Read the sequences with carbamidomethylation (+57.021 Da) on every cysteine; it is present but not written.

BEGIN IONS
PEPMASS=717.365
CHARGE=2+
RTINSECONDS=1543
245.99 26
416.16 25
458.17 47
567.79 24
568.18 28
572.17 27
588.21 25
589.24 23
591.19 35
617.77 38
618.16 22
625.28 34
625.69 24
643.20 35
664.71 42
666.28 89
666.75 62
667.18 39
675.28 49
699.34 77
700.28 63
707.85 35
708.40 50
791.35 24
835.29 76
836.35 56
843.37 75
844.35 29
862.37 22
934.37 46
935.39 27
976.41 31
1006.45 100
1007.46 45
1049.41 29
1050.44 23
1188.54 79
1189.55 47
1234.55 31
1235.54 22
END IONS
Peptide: ALDKYEAANPDVK (very high)
Molecular formula: C63H100N16O22; Theoretical neutral mass: 1432.7198 Da; Matched intensity: 42%; Backbone bonds with an ion: 8 of 12; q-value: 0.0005; Residues whose order the peaks leave open: A1-L2, E6-A7, P10-D11, V12-K13
Explained peaks: 245.99 [y2], 458.17 [y4], 568.18 [y10²⁺], 572.17 [y5], 591.19 [b5], 625.28 [y11²⁺], 643.20 [y6], 708.40 [parent-H2O²⁺], 791.35 [b7], 843.37 [y8], 862.37 [b8], 976.41 [b9], 1006.45 [y9], 1007.46 [y9 isotope], 1188.54 [b11], 1189.55 [b11 isotope]

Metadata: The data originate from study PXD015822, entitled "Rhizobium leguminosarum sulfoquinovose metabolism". This sample is of Rhizobium cf. leguminosarum origin. Experimental condition: material: whole cell lysate; treatment: sulfoquinovose. Proteolytic enzyme: trypsin. Instrument and fragmentation method: LTQ Orbitrap Elite, CID. Fragments were measured at unit resolution, so match them within 0.5 m/z.